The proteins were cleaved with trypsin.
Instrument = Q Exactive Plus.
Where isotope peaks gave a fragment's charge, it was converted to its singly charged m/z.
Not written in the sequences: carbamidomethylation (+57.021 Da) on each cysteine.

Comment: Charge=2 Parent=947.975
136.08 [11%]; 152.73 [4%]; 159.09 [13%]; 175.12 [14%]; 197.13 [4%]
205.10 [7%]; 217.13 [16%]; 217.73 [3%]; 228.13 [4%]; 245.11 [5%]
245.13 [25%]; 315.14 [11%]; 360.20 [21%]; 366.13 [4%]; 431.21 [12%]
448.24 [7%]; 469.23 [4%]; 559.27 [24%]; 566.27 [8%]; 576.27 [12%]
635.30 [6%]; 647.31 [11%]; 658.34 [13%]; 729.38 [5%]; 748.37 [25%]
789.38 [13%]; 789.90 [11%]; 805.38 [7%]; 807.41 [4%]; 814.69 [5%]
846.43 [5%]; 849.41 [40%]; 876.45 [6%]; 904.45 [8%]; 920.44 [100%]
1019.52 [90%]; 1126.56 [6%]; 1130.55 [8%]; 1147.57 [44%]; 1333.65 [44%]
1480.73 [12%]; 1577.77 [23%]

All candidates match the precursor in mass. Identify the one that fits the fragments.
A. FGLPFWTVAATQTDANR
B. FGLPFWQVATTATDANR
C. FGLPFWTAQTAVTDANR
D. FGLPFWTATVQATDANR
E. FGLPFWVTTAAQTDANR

B

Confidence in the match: 0.99
Marked peaks: Imm-W (159.09), y1 (175.12), b2 (205.10), internal PF-CO (217.13), internal QV (228.13), internal PF (245.13), internal WQ (315.14), y3 (360.20), internal PFW (431.21), internal PFWQ (559.27), y5 (576.27), y6 (647.31), internal PFWQV (658.34), internal PFWQVA (729.38), b6 (748.37), y14^2+ (789.38), y8 (849.41), b7 (876.45), y9 (920.44), y10 (1019.52), b10-NH3 (1130.55), b10 (1147.57), y12 (1333.65), y13 (1480.73), y14 (1577.77)